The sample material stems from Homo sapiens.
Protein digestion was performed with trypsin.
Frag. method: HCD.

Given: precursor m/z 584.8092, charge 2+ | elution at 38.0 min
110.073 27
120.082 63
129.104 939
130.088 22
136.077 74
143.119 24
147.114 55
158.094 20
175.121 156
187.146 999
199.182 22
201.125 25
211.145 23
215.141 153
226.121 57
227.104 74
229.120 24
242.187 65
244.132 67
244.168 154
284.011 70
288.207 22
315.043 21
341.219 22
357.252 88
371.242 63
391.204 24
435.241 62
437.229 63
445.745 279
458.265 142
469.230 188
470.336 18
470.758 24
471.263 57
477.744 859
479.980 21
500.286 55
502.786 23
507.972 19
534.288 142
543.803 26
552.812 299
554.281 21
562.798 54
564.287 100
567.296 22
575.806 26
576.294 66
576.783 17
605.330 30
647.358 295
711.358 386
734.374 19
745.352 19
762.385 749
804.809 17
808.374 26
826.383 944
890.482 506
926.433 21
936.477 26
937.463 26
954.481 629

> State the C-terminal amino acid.
Residue: arginine (R).

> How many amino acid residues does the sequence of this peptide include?
9 residues long.

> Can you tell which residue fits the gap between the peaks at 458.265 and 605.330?
With a residue mass of 147.068, phenylalanine (F) matches the gap of 147.065.

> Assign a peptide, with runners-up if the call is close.
TLKDFEM[+15.9949]IR
Probability correct: 99%

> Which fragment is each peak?
- F immonium, 120.082
- y1-NH3, 158.094
- y1, 175.121
- a2, 187.146
- b2, 215.141
- int(LK), 242.187
- int(KD), 244.132
- y2, 288.207
- y3-CH4SO, 371.242
- int(KDF), 391.204
- y3, 435.241
- y7-CH4SO++, 445.745
- b4, 458.265
- y7-NH3++, 469.230
- y7++, 477.744
- y4-CH4SO, 500.286
- y8++, 534.288
- precursor-CH4SO++, 552.812
- y4, 564.287
- precursor-H2O++, 575.806
- precursor-NH3++, 576.294
- b5, 605.330
- y5-CH4SO, 647.358
- y5, 711.358
- b6, 734.374
- y6-CH4SO, 762.385
- y6-H2O, 808.374
- y6, 826.383
- y7-CH4SO, 890.482
- y7-H2O, 936.477
- y7-NH3, 937.463
- y7, 954.481

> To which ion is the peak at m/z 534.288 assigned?
The peak at m/z 534.288 is y8++: the last 8 residues (LKDFEMIR), charge 2+.

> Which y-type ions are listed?
y1, y2, y3, y4, y5, y6, y7 and y8.

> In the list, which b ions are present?
b2, b4, b5 and b6.